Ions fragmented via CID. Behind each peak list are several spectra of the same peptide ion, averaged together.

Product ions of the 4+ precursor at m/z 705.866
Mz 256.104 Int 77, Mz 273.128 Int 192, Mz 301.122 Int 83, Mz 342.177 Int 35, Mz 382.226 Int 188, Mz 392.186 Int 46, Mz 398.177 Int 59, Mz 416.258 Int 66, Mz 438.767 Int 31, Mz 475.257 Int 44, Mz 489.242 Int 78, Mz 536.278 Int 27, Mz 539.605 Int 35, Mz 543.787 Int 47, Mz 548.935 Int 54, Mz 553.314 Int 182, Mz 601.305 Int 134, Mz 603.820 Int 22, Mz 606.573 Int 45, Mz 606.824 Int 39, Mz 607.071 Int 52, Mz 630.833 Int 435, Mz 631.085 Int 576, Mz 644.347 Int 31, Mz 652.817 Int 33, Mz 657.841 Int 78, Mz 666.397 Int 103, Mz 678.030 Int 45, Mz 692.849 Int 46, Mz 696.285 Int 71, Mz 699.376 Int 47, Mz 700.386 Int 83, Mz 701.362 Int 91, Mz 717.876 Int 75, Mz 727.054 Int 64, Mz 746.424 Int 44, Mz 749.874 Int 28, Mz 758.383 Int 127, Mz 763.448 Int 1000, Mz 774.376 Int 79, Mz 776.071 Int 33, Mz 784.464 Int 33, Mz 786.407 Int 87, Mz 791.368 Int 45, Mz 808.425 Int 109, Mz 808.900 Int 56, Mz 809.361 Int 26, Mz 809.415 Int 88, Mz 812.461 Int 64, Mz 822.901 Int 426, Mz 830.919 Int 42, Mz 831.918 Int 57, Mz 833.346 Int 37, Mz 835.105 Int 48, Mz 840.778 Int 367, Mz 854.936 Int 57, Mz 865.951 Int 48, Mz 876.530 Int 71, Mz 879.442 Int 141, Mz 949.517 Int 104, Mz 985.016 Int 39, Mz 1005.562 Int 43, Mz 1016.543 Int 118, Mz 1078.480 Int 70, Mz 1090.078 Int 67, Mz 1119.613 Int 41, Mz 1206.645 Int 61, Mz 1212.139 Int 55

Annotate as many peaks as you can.
a2	273.128
b2	301.122
int. PPF	342.177
y6^2+	382.226
b3	398.177
y3	416.258
y7^2+	438.767
y4-NH3	536.278
y4	553.314
y10^2+	603.820
y20^4+	606.573
y20^4+ isotope	606.824
y20^4+ 2nd isotope	607.071
y21^4+	630.833
y21^4+ isotope	631.085
y5	666.397
y17^3+	678.030
prec-H2O^4+	701.362
y12^2+	717.876
y18^3+	727.054
y6-NH3	746.424
y6	763.448
y19^3+	776.071
y13^2+	786.407
y20^3+	808.425
y21^3+	840.778
y14^2+	854.936
y7	876.530
y8	1005.562
y17^2+	1016.543
y18^2+	1090.078
y9	1119.613
y10	1206.645
y20^2+	1212.139

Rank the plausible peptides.
NWPPFM(ox)PIIHHDISNEIPIHLQR
Est. probability: 99%